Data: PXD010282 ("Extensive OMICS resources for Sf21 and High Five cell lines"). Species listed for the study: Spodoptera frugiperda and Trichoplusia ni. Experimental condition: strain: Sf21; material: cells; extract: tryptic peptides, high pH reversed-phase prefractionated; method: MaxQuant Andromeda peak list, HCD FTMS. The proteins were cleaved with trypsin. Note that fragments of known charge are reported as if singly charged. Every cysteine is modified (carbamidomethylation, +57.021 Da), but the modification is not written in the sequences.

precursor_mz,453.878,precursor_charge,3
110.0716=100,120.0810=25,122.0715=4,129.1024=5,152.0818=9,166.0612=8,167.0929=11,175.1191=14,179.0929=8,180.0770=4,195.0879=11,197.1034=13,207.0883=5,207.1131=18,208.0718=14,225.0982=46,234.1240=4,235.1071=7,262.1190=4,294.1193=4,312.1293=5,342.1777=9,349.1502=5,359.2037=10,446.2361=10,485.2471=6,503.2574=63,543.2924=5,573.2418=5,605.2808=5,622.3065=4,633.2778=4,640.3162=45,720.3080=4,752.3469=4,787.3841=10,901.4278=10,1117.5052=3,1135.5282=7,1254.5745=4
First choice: SHSFNFHGSPSR
Confidence: high, 99%
Modified residues: none | Calculated mass: 1358.6116 Da | Matched intensity: 86% | Backbone bonds with an ion: 9 of 11 | Stretches of unproven order: S1-H2, P10-S11
Assignments: 110.0716: Imm-H; 503.2574: y5; 225.0982: b2; 640.3162: y6; 120.0810: Imm-F; 207.1131: internal SF-CO; 175.1191: y1; 197.1034: a2; 195.0879: internal HG; 167.0929: internal HG-CO; 901.4278: y8; 359.2037: y3; 787.3841: y7; 446.2361: y4; 342.1777: y3-NH3; 235.1071: internal SF; 1135.5282: y10; 485.2471: y5-H2O; 573.2418: b5; 207.0883: b2-H2O; 312.1293: b3; 349.1502: internal SFN; 262.1190: internal FN; 294.1193: b3-H2O; 720.3080: b6; 1254.5745: y11-H2O; 234.1240: internal FN-CO; 622.3065: y6-H2O